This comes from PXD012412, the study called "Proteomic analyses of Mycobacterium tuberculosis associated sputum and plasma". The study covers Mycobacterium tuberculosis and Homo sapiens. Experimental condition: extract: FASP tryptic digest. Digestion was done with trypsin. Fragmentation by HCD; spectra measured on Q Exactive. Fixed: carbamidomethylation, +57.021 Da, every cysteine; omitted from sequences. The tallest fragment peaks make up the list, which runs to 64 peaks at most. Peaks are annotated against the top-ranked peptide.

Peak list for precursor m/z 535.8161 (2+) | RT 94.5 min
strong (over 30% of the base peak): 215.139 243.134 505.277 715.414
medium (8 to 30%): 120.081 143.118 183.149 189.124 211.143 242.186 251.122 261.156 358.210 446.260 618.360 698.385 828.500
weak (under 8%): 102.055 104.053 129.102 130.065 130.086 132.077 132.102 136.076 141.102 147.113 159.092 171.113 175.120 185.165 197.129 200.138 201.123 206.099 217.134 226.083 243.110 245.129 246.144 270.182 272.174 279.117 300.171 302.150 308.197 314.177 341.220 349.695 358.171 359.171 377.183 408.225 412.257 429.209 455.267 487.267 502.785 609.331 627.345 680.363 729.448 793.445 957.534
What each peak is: 147.113 -> y1 +K; 261.156 -> y3 +GG; 408.225 -> y4 +F; 505.277 -> y5 +P; 618.360 -> y6 +L; 715.414 -> y7 +P; 358.210 -> y7²⁺; 828.500 -> y8 +I; 957.534 -> y9 +E; 243.134 -> b2 +IE; 129.102 -> y1-H2O; 130.086 -> y1-NH3; 698.385 -> y7-NH3; 349.695 -> y7-NH3²⁺; 215.139 -> a2; 183.149 -> internal-IP-CO; 211.143 -> internal-IP; 217.134 -> internal-PF-CO; 245.129 -> internal-PF; 302.150 -> internal-PFG; 308.197 -> internal-PLP; 359.171 -> internal-PFGG; 455.267 -> internal-PLPF; 102.055 -> E immonium; 120.081 -> F immonium
Peptide call: IEIPLPFGGK
Assignment confidence: high
Competing matches: -
PTMs: none | Calculated mass: 1069.6172 Da | Mass error: +0.4 ppm | Matched intensity: 72% | Bonds covered: 8 of 9 | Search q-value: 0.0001 | Source protein: Apolipoprotein B-100 (APOB, P04114) | Protein positions: 1296-1305 | Precursor neutral mass: 1069.618 Da